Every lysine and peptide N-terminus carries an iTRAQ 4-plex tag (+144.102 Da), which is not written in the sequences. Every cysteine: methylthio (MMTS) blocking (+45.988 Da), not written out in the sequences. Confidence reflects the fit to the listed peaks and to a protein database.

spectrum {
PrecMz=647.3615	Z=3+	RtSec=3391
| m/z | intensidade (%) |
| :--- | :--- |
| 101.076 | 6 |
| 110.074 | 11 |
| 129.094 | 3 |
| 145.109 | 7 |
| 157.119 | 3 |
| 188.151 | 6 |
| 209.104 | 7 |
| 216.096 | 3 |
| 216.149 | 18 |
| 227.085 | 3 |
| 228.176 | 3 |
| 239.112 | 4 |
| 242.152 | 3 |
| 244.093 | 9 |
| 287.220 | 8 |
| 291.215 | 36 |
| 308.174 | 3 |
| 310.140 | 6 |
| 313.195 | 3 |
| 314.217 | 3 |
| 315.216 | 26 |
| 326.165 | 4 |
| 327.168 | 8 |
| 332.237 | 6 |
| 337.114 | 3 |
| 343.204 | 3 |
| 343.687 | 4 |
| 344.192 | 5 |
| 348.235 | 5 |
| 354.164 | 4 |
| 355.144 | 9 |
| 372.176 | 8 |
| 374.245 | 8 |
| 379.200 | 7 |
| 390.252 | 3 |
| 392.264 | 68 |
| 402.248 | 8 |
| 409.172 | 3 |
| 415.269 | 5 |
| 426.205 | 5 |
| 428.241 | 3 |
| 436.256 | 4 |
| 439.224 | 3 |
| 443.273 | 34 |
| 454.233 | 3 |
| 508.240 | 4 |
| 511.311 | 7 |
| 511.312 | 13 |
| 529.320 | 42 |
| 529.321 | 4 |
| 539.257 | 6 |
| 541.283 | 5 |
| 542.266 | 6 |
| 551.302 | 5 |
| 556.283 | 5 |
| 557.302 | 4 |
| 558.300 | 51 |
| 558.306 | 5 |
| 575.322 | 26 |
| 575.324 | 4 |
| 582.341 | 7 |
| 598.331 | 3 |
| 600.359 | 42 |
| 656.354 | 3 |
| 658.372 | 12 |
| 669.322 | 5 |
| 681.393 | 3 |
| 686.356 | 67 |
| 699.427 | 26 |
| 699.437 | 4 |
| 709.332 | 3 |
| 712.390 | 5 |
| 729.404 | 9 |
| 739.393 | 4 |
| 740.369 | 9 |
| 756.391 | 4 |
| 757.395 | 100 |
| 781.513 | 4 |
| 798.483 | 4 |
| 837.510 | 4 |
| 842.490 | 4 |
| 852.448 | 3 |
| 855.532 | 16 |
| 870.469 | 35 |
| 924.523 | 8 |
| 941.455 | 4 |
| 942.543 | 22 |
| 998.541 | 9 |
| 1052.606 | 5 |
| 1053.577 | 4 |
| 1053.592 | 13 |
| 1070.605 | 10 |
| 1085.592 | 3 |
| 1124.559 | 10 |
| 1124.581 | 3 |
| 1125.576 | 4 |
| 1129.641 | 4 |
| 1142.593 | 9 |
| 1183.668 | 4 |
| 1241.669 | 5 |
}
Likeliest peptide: AVQDQALQSGVVAHTK, probability 99%
Modified residues: only the fixed ones | Chemical formula: C78[13C]6H142N24[15N]2O26 | Calculated monoisotopic mass: 1939.0731 Da | Error: -5.3 ppm | Explained intensity: 69% | Cleavages seen: 15 of 15 | Protein match: Universal stress protein (DN052_03885, A0A2W1KID1) | Residues: 65-80 | Observed mass: 1939.063 Da | Order taken from the database: none
Marked peaks: 291.215: y1, 392.264: y2, 529.321: y3, 600.359: y4, 699.427: y5, 798.483: y6, 855.532: y7, 942.543: y8, 1070.605: y9, 216.149: b1, 315.216: b2, 443.273: b3, 558.300: b4, 686.356: b5, 757.395: b6, 870.469: b7, 998.541: b8, 1085.592: b9, 1142.593: b10, 1241.669: b11, 374.245: y2-H2O, 511.311: y3-H2O, 582.341: y4-H2O, 837.510: y7-H2O, 924.523: y8-H2O, 1052.606: y9-H2O, 1053.577: y9-NH3, 541.283: b4-NH3, 669.322: b5-NH3, 739.393: b6-H2O, 740.369: b6-NH3, 1124.581: b10-H2O, 1125.576: b10-NH3, 188.151: a1, 287.220: a2, 729.404: a6, 842.490: a7, 209.104: int AH, 216.096: int QS, 239.112: int HT, 242.152: int LQ, 244.093: int QD, 308.174: int VAH, 110.074: imm. H, 145.109: tag ion

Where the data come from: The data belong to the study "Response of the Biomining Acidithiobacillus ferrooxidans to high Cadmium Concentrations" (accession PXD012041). The sample analysed here came from Acidithiobacillus ferrooxidans ATCC 53993. The digestion used trypsin. These spectra were measured on TripleTOF 5600.